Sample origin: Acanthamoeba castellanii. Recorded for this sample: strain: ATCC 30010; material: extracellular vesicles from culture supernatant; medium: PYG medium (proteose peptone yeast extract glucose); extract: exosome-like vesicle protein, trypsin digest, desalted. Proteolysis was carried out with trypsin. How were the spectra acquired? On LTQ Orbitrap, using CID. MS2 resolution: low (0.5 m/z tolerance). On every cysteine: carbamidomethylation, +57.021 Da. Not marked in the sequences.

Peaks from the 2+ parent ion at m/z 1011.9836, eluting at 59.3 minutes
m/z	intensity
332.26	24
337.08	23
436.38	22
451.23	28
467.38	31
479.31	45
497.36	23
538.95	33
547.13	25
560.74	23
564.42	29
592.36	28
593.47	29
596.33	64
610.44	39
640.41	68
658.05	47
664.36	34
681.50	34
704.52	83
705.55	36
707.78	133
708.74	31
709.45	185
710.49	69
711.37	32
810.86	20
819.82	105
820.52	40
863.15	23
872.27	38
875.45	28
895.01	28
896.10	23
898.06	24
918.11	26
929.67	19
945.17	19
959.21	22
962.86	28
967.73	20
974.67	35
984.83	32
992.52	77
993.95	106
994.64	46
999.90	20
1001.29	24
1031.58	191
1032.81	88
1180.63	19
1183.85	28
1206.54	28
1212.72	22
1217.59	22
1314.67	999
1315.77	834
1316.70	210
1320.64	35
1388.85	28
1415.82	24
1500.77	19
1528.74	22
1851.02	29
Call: AYFIDVPWPDDPTAIM(ox)R, probability 0.98
Calculated monoisotopic mass: 2021.9557 Da
Precursor error: -1.5 ppm
Intensity explained: 65%
Bonds covered: 8 of 16
Protein: linoleate 8R-lipoxygenase (ACA1_097600, L8GJT1)
Protein positions: 379-395
Protein's organism: Acanthamoeba castellanii
Precursor neutral mass: 2021.953 Da
Peak assignments: a4+ = 467.38, b5-H2O+ = 592.36, b5+ = 610.44, y11++ = 658.05, a6+ = 681.50, y6+ = 704.52, y6+ iso1 = 705.55, y12++ = 707.78, b6+ = 709.45, b6+ iso1 = 710.49, y7+ = 819.82, y15++ = 895.01, b8-H2O+ = 974.67, b8+ = 992.52, y9+ = 1031.58, y10+ = 1217.59, y11+ = 1314.67, y11+ iso1 = 1315.77, y13+ = 1528.74